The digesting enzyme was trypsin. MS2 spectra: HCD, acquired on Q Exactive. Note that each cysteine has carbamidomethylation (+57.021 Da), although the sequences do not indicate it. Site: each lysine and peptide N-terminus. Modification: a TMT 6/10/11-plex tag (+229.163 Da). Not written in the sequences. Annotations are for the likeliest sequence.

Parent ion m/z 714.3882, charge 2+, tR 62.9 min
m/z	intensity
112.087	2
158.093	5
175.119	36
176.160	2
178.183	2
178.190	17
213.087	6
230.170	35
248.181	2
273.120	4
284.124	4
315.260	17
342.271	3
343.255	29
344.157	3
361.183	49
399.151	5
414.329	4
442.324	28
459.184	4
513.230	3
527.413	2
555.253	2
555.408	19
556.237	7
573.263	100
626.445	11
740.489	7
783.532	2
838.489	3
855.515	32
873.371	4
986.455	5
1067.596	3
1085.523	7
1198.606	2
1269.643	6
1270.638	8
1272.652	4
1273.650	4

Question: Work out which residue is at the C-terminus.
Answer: R (arginine).

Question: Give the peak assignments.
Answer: 573.263 is y5, 361.183 is y3, 175.119 is y1, 230.170 is tag ion, 855.515 is b6, 343.255 is b1, 442.324 is b2, 555.408 is b3, 315.260 is a1, 626.445 is b4, 556.237 is y5-NH3, 740.489 is b5, 1085.523 is y10, 213.087 is DP internal, 399.151 is DPDA internal, 986.455 is y9, 158.093 is y1-NH3, 414.329 is a2, 459.184 is y4-NH3, 273.120 is y2-NH3, 873.371 is y8, 284.124 is PDA internal, 838.489 is b6-NH3, 1067.596 is b8, 344.157 is y3-NH3, 555.253 is y5-H2O, 527.413 is a3, 112.087 is imm. R-NH3

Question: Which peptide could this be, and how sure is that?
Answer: IVLANDPDADR (confident, 99%)